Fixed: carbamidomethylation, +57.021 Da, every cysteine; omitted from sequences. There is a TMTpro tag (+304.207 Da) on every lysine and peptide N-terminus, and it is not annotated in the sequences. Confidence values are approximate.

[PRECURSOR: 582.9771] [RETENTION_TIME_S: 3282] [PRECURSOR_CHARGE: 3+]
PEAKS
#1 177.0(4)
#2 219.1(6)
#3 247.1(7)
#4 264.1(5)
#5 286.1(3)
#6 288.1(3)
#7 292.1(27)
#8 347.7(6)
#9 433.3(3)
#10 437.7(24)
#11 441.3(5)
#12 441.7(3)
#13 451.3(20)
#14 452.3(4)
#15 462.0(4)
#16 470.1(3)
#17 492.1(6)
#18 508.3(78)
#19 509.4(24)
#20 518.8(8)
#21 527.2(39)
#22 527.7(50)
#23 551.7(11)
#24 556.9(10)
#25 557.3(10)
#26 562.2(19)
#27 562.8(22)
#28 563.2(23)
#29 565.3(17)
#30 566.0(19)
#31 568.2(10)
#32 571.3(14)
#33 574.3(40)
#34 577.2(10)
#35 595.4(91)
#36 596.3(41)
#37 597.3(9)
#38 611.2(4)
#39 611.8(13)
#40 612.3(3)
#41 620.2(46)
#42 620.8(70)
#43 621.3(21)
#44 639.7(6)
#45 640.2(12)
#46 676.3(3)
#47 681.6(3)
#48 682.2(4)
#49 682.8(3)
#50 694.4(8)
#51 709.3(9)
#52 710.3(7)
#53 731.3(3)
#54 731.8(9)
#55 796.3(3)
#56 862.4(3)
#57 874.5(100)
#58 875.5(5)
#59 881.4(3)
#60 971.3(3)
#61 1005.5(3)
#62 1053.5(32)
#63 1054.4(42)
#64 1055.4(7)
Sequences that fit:
* GAEFGDGDVSGK (99%)
Mass error: +0.8 ppm; Backbone bonds with an ion: 7 of 11; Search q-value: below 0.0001
Labelled peaks:
ion	m/z
b6²⁺	441.3
y1	451.3
y1 isotope	452.3
y2	508.3
y2 isotope	509.4
b8²⁺	527.7
b3	562.2
y3	595.4
y3 isotope	596.3
b10²⁺	620.8
b11-H2O²⁺ or b11-NH3²⁺	640.2
y4-H2O	676.3
y4	694.4
b4	709.3
b6	881.4
b8	1053.5

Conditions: Sample organism: Streptomyces formicae. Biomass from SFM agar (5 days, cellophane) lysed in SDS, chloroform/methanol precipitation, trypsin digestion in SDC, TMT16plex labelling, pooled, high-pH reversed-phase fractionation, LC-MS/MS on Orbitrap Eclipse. Sample conditions: material: whole-cell biomass; medium: SFM agar; time: 5 days growth. The protease used was trypsin. MS2 spectra: CID, acquired on Orbitrap Eclipse. Fragment masses are of low resolution, good to about 0.5 m/z.